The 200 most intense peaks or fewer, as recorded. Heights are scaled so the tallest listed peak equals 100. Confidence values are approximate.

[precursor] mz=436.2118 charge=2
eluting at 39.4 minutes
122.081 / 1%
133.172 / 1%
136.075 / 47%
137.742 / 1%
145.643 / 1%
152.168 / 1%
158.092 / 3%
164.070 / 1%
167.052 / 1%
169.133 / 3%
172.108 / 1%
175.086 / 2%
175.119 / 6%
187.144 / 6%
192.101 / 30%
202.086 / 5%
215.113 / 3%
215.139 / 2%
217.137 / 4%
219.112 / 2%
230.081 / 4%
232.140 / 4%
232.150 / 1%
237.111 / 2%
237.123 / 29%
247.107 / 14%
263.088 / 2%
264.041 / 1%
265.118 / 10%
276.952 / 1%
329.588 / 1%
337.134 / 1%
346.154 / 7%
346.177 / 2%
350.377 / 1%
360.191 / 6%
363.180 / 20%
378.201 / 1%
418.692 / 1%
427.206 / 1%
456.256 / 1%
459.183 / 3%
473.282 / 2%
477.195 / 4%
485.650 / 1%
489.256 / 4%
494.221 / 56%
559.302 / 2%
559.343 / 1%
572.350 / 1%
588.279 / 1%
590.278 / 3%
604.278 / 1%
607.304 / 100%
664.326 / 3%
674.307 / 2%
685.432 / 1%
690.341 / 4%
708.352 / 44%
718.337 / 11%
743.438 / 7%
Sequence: YTLMMGR, probability 0.99
Chemical formula: C37H62N10O10S2; Monoisotopic mass: 870.4092 Da; Matched intensity: 78%; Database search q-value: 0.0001; Species: Staphylococcus aureus; Neutral mass: 870.409 Da; Order taken from the database: none
Fragment assignments:
175.119 y1
232.140 y2
363.180 y3
494.221 y4
607.304 y5
708.352 y6
265.118 b2
378.201 b3
158.092 y1-NH3
215.113 y2-NH3
346.154 y3-NH3
477.195 y4-NH3
590.278 y5-NH3
690.341 y6-H2O
247.107 b2-H2O
360.191 b3-H2O
237.123 a2
427.206 parent-H2O(2+)
187.144 internal TL-CO
215.139 internal TL
263.088 internal MM
346.177 internal TLM
136.075 Imm-Y

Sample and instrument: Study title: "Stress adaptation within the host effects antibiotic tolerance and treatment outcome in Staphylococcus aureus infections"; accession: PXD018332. Species: Staphylococcus aureus. Sample conditions: extract: insoluble protein fraction, trypsin digest. Protease: trypsin. The mass spectrometer was Q Exactive.